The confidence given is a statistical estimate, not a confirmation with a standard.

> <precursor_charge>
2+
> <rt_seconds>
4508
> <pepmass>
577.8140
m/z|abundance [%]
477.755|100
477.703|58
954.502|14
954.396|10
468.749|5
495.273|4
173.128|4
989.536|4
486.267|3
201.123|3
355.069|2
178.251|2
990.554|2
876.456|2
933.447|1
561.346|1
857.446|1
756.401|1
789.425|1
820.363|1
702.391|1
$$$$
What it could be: {"SLPTFRSSLF": 0.99}
Molecular formula: C54H83N13O15; Calculated monoisotopic mass: 1153.6132 Da; Precursor error: +0.2 ppm; Organism: Homo sapiens; Measured neutral mass: 1153.613 Da
Ions assigned: a2 173.128 | b2 201.123 | y8-H2O++ 468.749 | y8++ 477.755 | b9-H2O++ 486.267 | b9++ 495.273 | b6 702.391 | y6 756.401 | b7 789.425 | y7 857.446 | b8 876.456 | y8 954.502 | b9 989.536

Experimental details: The sample analysed here came from Homo sapiens. The sample: material: CD34-enriched hematopoietic progenitor cells from mobilized blood; clinical group: benign (no hematological malignancy); extract: HLA class I peptides (W6/32 immunoaffinity); method: nano-LC-MS/MS, Orbitrap Fusion Lumos, CID, positive. A protease was not used on the sample before the peptides were measured. Fragmentation: CID.